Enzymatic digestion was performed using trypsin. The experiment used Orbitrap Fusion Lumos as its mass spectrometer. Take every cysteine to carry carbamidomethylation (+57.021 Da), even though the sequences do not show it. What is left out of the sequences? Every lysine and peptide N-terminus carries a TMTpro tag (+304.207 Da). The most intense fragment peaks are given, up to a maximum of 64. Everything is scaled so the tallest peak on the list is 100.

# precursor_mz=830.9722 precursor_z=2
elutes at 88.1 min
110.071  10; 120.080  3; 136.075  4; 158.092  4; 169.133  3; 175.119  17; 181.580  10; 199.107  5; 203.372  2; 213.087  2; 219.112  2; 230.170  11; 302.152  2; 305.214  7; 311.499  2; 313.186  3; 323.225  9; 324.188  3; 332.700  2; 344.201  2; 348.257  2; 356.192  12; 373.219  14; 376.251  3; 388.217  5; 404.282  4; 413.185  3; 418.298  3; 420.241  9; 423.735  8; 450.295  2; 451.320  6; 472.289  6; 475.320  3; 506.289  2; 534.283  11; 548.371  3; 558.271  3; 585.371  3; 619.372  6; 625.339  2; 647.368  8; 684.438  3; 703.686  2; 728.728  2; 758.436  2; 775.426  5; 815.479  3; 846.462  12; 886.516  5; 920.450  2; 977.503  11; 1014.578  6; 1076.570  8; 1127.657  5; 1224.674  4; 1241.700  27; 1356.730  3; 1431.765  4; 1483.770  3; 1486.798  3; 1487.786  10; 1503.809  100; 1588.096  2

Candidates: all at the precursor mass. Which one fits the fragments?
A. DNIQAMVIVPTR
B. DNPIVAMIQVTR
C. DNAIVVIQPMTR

A fits best. The matched b and y ions number 17 for A, 6 for B and 6 for C.

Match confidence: 0.99
Explained peaks: 1241.700 (y11); 175.119 (y1); 373.219 (y3); 356.192 (y3-NH3); 846.462 (b5); 977.503 (b6); 534.283 (b2); 420.241 (b1); 1076.570 (b7); 647.368 (b3); 305.214 (intact tag); 1014.578 (y9); 472.289 (y4); 619.372 (a3); 1127.657 (y10); 886.516 (y8); 199.107 (internal PT); 775.426 (b4); 1224.674 (y11-NH3); 158.092 (y1-NH3); 585.371 (y5); 815.479 (y7); 684.438 (y6); 313.186 (internal IQA); 302.152 (internal AMV); 506.289 (a2); 344.201 (internal MVI)